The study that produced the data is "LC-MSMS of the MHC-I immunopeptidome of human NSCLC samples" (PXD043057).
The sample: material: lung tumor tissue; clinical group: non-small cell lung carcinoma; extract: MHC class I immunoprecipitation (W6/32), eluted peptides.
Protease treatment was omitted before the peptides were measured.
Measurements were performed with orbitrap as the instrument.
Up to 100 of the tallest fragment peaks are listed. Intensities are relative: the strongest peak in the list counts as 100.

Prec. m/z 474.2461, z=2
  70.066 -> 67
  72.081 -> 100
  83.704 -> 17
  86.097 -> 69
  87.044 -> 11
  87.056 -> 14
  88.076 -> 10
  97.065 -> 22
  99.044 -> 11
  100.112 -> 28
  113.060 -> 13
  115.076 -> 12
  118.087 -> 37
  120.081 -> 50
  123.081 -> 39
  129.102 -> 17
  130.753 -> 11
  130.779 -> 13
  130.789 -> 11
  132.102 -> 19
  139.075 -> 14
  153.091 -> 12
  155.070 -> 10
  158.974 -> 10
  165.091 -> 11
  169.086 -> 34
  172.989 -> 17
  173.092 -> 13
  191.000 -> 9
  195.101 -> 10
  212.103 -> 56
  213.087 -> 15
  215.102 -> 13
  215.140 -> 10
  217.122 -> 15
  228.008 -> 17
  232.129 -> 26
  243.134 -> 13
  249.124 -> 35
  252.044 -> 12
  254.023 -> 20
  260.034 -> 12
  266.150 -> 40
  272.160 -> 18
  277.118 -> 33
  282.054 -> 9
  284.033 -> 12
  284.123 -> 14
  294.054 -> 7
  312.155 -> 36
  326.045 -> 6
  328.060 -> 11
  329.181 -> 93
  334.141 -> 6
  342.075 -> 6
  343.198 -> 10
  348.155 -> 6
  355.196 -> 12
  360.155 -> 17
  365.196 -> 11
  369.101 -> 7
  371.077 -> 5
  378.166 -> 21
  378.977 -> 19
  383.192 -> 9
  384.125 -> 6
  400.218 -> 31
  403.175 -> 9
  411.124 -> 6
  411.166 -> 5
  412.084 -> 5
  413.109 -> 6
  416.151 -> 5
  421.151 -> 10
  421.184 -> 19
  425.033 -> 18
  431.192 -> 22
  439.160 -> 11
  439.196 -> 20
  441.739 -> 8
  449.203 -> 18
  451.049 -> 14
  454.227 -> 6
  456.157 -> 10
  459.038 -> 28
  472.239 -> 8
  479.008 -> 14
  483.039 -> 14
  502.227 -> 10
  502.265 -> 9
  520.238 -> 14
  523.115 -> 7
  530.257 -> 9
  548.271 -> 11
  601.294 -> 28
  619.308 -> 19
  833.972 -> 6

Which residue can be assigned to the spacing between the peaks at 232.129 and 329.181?
The spacing comes out at 97.052. That corresponds to proline (P), residue mass 97.053.

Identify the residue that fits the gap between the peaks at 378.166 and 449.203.
Observed 71.037, residue mass 71.037, matched to alanine (A).

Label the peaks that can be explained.
118.087 y1 +V
232.129 y2 +N
329.181 y3 +P
400.218 y4 +A
277.118 b2 +FE
378.166 b3 +T
449.203 b4 +A
548.271 b5 +V
619.308 b6 +A
215.102 y2-NH3
312.155 y3-NH3
383.192 y4-NH3
360.155 b3-H2O
431.192 b4-H2O
530.257 b5-H2O
601.294 b6-H2O
249.124 a2
272.160 int TAV
343.198 int TAVA
70.066 P immonium
72.081 V immonium
87.056 N immonium
120.081 F immonium

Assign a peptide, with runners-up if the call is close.
FETAVAPNV, 99%

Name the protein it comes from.
Ski oncogene (SKI, P12755), residues 411 to 419.

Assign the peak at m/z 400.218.
Peak at m/z 400.218, assigned y4: the last 4 residues (APNV), charge 1+.